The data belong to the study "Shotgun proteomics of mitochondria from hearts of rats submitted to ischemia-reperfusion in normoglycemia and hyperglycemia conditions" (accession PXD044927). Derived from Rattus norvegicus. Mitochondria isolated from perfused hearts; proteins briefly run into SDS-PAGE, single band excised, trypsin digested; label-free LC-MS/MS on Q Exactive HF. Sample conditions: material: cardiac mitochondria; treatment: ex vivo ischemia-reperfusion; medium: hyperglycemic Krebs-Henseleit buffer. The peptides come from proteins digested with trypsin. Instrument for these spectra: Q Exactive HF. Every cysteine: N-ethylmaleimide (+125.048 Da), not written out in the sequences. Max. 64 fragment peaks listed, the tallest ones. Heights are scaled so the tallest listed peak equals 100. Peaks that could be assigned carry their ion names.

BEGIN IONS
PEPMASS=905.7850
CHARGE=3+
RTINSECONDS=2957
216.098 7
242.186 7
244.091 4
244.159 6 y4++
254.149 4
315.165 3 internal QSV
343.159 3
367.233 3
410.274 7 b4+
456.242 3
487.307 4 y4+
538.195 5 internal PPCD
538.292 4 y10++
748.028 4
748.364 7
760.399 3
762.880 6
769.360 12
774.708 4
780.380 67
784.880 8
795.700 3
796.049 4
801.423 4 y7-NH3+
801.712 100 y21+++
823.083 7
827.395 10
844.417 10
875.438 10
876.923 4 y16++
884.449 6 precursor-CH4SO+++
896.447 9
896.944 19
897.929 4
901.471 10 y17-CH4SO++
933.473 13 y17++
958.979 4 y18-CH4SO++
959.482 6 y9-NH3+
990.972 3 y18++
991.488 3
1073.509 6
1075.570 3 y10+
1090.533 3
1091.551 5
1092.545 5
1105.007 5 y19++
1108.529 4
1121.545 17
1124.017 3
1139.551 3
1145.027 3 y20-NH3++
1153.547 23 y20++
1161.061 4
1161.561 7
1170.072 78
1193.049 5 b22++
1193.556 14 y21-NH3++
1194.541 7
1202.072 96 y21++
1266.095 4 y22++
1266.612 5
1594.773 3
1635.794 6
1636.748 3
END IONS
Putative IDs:
1) ALKPPCDLSM(+15.99)QSVEVTGTTEGVRR (confidence 0.90)
Theoretical neutral mass: 2714.3368 Da
Error: -1.3 ppm
Share of listed intensity explained: 47%
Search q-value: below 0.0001
Protein match: Long-chain-fatty-acid--CoA ligase 1 (Acsl1, P18163)